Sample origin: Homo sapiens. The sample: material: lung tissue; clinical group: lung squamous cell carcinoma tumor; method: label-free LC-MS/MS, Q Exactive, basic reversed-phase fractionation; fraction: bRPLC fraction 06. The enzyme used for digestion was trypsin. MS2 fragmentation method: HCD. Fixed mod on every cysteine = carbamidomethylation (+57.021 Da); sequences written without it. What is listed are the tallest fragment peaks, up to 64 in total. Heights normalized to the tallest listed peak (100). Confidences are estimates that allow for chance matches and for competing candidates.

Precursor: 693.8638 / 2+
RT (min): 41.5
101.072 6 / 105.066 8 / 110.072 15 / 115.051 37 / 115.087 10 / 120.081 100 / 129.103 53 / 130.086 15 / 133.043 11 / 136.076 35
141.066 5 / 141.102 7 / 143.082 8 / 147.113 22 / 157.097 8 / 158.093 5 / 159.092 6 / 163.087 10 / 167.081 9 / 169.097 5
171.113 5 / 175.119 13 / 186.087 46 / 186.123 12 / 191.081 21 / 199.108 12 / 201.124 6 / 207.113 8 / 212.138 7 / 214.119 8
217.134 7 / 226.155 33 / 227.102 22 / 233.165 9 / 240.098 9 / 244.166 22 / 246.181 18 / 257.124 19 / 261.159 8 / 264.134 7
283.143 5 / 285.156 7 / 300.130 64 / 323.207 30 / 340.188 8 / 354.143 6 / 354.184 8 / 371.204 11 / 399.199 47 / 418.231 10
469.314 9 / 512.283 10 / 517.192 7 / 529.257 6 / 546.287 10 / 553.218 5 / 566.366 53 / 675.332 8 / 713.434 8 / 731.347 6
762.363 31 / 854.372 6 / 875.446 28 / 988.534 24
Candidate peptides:
#1 [Carbamyl]-AANVLLSEQGDVK (almost certain)
Calculated mass: 1385.7151 Da
Bond coverage: 11 of 12
Order not fixed by the main ion series: G10-D11
Annotation:
ion	m/z
b3	300.130
y1-18	129.103
b4	399.199
b2	186.087
b1	115.051
y7	762.363
y8	875.446
y9	988.534
y1	147.113
y2	246.181
y1-17	130.086
a4	371.204
y4	418.231
b5	512.283
y5	546.287
y6	675.332
internal ANV	285.156
y5-17	529.257
imm. Q	101.072
a2	158.093